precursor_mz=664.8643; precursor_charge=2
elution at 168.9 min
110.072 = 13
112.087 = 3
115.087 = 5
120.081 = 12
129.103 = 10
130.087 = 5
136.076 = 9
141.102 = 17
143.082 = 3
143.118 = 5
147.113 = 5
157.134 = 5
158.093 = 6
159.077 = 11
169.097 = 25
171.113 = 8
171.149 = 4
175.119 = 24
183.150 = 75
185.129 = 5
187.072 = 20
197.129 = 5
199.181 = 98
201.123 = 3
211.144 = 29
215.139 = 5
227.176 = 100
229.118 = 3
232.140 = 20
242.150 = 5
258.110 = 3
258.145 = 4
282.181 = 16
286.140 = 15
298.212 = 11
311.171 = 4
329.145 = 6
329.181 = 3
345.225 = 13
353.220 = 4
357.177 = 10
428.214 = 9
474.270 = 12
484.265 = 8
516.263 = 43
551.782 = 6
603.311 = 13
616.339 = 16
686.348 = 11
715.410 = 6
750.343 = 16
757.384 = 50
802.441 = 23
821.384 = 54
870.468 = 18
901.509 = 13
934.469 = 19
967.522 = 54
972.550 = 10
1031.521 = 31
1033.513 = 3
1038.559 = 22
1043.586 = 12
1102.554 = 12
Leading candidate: DAVAAVSVGLVDGR [firm]
Modifications: none
Elemental formula: C56H97N17O20
Calculated monoisotopic mass: 1327.7096 Da
Precursor error: +3.4 ppm
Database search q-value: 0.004
Protein match: Ribonuclease PH (rph, Q7WI90)
Position in protein: 166-179
Precursor neutral mass: 1327.714 Da
Residues the ladder does not order: D1-A2, G9-D12
Annotation:
mz,ion
175.119,y1
232.140,y2
616.339,y6
715.410,y7
802.441,y8
901.509,y9
972.550,y10
1043.586,y11
187.072,b2
286.140,b3
357.177,b4
428.214,b5
158.093,y1-NH3
159.077,a2
258.145,a3
329.181,a4
112.087,imm(R-NH3)
Looks chimeric with: LLAPIAM(ox)EEGLR [z=2] - b2 227.176, b3 298.212, y3 345.225, y4 474.270, y5 603.311, y6 750.343, y7 821.384, y8 934.469, y9 1031.521, y10 1102.554

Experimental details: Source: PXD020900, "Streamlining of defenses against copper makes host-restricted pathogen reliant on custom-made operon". The specimen is from Bordetella bronchiseptica. The sample: material: cells; medium: Stainer-Scholte medium. Digestion enzyme: trypsin. Note that the instrument was Q Exactive.